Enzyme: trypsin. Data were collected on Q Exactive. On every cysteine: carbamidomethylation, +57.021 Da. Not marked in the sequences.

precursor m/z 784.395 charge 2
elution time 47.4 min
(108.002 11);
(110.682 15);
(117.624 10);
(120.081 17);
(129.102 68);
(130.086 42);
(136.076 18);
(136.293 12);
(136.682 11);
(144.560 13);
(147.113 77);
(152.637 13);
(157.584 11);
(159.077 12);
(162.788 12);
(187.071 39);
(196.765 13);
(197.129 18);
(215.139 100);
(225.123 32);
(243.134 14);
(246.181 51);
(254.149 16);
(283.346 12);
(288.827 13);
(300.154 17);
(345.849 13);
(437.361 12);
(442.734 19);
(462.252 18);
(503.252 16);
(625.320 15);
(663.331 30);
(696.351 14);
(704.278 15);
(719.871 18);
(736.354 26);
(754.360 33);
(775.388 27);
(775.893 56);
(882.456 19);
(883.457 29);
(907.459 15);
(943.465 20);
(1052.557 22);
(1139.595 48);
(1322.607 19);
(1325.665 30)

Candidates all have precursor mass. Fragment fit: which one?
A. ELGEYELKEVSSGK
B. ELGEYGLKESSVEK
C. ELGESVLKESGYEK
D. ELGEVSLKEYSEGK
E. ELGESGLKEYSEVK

ELGESGLKEYSEVK, candidate E. b and y ions that find a matching peak: 7 for A, 8 for B, 8 for C, 7 for D and 15 for E.

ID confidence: 0.99
Peak labels: y1-H2O at 129.102; y1-NH3 at 130.086; imm. Y at 136.076; y1 at 147.113; int(GE-CO) at 159.077; int(GE) at 187.071; a2 at 215.139; b2-H2O at 225.123; b2 at 243.134; y2 at 246.181; b3 at 300.154; y4 at 462.252; y5 at 625.320; y12^2 at 663.331; y13^2 at 719.871; y6-H2O at 736.354; y6 at 754.360; parent-H2O^2 at 775.388; y7 at 882.456; b9 at 943.465; y9 at 1052.557; y10 at 1139.595; b12 at 1322.607; y12 at 1325.665